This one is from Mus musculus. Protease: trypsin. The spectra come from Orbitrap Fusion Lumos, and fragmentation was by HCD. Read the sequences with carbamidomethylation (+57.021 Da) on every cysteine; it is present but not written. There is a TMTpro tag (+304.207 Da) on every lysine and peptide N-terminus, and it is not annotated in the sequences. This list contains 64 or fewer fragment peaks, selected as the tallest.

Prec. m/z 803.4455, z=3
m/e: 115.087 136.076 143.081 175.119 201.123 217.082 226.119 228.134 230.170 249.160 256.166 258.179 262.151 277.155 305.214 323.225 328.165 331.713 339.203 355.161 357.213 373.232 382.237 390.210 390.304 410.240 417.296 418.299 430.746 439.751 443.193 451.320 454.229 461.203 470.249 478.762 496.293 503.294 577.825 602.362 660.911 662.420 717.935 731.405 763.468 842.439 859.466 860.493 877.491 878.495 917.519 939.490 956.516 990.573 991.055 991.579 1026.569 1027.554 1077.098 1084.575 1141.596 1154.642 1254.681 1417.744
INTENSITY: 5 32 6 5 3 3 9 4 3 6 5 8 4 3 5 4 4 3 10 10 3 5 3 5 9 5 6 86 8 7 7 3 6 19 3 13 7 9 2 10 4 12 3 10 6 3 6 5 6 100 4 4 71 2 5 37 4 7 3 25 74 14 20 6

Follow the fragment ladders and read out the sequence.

The neutral mass calculated from the precursor m/z 803.4455 and charge 3+ is 2407.315 Da.

y series (read from the C-terminus; start 19.018, water plus a proton):
y1 175.119: +156.101 = R
y2 262.151: +87.032 = S
y3 390.210: +128.059 = Q
y4 503.294: +113.084 = L/I
y5 602.362: +99.068 = V
y6 731.405: +129.043 = E
y7 859.466: +128.061 = Q
y8 956.516: +97.050 = P
y9 1027.554: +71.038 = A
y10 1084.575: +57.021 = G
y11 1141.596: +57.021 = G
y12 1254.681: +113.085 = L/I
y13 1417.744: +163.063 = Y
Step from the final y ion to the whole peptide (MH+): 990.58 = unidentified residues

b series, read from the N-terminus, starting from a proton (1.007):
b1 418.299: +417.292 = L/I with the terminal +304.21
b3 662.420: +244.121 = a mass that would fit F + P, or L/I + M
b4 763.468: +101.048 = T
b5 878.495: +115.027 = D
b6 991.579: +113.084 = L/I
b7 1154.642: +163.063 = Y

The steps fix L<244.121>TDLYLGGAPQEVLQSR, where a mass stands for residues that they leave open. L = Leu or Ile.

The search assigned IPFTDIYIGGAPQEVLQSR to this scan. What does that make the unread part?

PF weighs 244.121, for the gap of 244.121.
The peptide's calculated mass is 2407.307 Da.

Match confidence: confident, 99%
Peak labels:
- immonium Y, 136.076
- y1, 175.119
- internal TD, 217.082
- internal PQ, 226.119
- internal IGG, 228.134
- internal IY-28, 249.160
- y2, 262.151
- internal IY, 277.155
- intact tag, 305.214
- internal PQE, 355.161
- y3, 390.210
- a1, 390.304
- b1, 418.299
- internal PQEV, 454.229
- internal PFTD, 461.203
- y8-17^2, 470.249
- y8^2, 478.762
- y4, 503.294
- y5, 602.362
- b3, 662.420
- y6, 731.405
- b4, 763.468
- y7-17, 842.439
- y7, 859.466
- b5, 878.495
- y8-17, 939.490
- y8, 956.516
- b6, 991.579
- y9, 1027.554
- y10, 1084.575
- y11, 1141.596
- b7, 1154.642
- y12, 1254.681
- y13, 1417.744